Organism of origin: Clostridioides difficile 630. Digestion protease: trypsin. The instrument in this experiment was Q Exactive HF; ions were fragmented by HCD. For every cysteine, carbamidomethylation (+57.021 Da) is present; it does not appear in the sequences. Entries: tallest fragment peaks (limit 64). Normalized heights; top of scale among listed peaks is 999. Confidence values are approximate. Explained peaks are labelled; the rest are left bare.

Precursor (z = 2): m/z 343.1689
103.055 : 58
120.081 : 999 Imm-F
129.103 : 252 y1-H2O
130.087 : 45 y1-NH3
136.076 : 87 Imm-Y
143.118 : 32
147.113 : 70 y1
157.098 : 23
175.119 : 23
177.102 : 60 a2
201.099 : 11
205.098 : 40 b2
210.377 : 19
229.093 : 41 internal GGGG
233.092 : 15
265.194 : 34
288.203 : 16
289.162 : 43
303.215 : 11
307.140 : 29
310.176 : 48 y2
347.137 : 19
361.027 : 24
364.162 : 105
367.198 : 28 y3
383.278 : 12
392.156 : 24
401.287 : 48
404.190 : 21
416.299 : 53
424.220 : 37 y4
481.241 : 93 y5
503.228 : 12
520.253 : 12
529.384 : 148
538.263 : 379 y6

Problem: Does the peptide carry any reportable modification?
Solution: None to report.

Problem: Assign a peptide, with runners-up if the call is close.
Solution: FGGGGYK, probability 99%